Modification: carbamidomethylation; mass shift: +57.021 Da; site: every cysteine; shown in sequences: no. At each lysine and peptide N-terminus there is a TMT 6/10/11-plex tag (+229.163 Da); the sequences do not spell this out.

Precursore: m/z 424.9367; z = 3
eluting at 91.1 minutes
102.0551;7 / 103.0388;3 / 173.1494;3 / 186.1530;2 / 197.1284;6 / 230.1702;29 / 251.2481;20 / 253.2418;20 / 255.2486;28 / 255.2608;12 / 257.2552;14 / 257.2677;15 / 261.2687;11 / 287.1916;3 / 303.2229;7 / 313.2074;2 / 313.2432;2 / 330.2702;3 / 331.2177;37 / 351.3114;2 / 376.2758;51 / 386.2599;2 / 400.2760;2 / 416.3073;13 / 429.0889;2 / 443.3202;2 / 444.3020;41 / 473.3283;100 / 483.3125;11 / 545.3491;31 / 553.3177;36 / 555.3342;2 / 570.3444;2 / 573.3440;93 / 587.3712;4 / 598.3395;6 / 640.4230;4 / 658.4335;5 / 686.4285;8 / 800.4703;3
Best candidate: TLEINPK
Confidence in the match: very high
Mods: only the fixed ones | Theoretical neutral mass: 1271.7855 Da | Mass error: +2.2 ppm | Cleavages seen: 6 of 6 | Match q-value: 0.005 | Neutral mass: 1271.788 Da
Interpreted peaks: y2 473.3283; b3 573.3440; y1 376.2758; b2 444.3020; b1 331.2177; a3 545.3491; intact tag 230.1702; a2 416.3073; b4 686.4285; a1 303.2229; immonium E 102.0551; a4 658.4335; y3 587.3712; b5 800.4703; b3-H2O 555.3342; y3-NH3 570.3444

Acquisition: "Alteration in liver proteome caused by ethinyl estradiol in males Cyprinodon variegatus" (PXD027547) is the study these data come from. The biological material was derived from Cyprinodon variegatus. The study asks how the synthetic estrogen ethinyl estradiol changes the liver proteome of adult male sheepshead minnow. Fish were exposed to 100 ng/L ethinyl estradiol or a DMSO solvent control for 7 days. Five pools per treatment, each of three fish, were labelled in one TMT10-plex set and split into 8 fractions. The sample: run type: fraction series; material: liver; sex: male; TMT mix: 5 ethinyl estradiol 100 ng/L pools and 5 solvent control (DMSO) pools; time: 7 days exposure. Protease: trypsin. The mass spectrometer used for acquisition was LTQ Orbitrap Elite.